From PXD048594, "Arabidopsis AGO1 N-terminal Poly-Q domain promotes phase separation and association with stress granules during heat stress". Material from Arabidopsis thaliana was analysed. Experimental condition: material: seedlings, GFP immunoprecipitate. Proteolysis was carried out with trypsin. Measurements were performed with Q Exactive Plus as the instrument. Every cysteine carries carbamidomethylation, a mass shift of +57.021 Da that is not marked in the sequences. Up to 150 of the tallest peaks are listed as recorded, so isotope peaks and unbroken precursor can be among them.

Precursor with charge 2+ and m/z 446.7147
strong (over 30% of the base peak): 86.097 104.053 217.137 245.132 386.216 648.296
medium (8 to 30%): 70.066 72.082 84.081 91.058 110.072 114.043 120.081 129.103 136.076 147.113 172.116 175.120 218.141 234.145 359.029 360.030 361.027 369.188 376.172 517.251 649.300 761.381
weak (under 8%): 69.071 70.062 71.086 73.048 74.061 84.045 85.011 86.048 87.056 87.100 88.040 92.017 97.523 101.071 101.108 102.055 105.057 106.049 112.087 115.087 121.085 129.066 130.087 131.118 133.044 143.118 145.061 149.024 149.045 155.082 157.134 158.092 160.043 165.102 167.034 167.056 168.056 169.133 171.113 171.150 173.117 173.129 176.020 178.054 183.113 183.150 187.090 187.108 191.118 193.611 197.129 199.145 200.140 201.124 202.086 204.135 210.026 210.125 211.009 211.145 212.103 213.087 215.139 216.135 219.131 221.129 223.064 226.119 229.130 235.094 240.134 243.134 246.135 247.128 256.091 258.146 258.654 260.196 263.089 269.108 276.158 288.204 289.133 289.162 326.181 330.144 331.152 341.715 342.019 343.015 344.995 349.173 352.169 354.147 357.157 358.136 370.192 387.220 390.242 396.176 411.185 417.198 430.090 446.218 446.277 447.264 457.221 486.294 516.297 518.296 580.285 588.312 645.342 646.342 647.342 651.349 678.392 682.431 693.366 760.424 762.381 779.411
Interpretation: MLMMPGGR
Posterior probability: 99%
Monoisotopic mass: 891.4129 Da
Precursor mass error: +2.2 ppm
Share of listed intensity explained: 50%
Bonds covered: 6 of 7
Observed mass: 891.415 Da
Fragment assignments: 70.066 -> imm(P), 86.097 -> imm(L/I), 87.100 -> imm(L/I) 13C, 104.053 -> imm(M), 105.057 -> imm(M) 13C, 112.087 -> imm(R-NH3), 155.082 -> int. PG, 158.092 -> y1-NH3, 175.120 -> y1, 193.611 -> y4^2, 212.103 -> int. PGG, 217.137 -> a2, 218.141 -> a2 13C, 235.094 -> int. MM-CO, 245.132 -> b2, 246.135 -> b2 13C, 263.089 -> int. MM, 289.162 -> y3, 369.188 -> y4-NH3, 370.192 -> y4-NH3 13C, 376.172 -> b3, 386.216 -> y4, 387.220 -> y4 13C, 517.251 -> y5, 648.296 -> y6, 649.300 -> y6 13C, 761.381 -> y7, 762.381 -> y7 13C